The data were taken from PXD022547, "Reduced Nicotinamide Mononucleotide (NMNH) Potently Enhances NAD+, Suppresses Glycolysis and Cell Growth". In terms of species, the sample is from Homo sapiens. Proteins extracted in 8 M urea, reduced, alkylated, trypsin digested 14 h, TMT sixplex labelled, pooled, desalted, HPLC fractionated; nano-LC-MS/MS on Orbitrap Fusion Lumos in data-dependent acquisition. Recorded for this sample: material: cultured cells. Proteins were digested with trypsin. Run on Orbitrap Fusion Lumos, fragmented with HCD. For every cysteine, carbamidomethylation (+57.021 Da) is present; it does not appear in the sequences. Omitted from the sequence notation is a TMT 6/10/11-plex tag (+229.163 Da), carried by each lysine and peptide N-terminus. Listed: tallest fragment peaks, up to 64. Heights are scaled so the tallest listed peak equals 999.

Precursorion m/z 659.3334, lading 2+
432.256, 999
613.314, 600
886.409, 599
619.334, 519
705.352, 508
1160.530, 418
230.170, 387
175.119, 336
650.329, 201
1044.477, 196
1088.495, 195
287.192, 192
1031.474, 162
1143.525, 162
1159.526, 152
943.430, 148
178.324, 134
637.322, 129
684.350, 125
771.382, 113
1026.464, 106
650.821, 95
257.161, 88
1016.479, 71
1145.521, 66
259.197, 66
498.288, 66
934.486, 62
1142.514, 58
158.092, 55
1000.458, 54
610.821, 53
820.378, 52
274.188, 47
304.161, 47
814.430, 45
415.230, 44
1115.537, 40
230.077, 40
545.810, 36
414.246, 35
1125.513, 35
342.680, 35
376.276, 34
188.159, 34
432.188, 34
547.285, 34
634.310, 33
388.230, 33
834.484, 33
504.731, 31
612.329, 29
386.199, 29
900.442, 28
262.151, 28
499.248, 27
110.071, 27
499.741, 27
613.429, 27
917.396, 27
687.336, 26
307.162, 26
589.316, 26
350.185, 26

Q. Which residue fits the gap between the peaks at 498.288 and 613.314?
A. The spacing of 115.026 matches aspartate (D), whose residue mass is 115.027.

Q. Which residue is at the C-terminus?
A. R, arginine.

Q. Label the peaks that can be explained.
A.
mz,ion
175.119,y1 +R
274.188,y2 +V
432.256,y4 +GT
547.285,y5 +D
634.310,y6 +S
705.352,y7 +A
820.378,y8 +D
1031.474,y10 +PN
287.192,b1 +G
498.288,b3 +PN
613.314,b4 +D
684.350,b5 +A
771.382,b6 +S
886.409,b7 +D
943.430,b8 +G
1044.477,b9 +T
158.092,y1-NH3
257.161,y2-NH3
414.246,y4-H2O
415.230,y4-NH3
687.336,y7-H2O
917.396,y9-NH3
1026.464,b9-H2O
259.197,a1
1016.479,a9
650.329,prec-H2O(2+)
650.821,prec-NH3(2+)
230.077,internal ND
230.170,intact tag

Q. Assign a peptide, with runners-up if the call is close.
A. GPNDASDGTVR
Estimated confidence: 0.99
Alternative assignments: nothing close

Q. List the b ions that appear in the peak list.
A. b1, b3, b4, b5, b6, b7, b8 and b9.

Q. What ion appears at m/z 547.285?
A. Peak at m/z 547.285, assigned y5: the last 5 residues (DGTVR), charge 1+.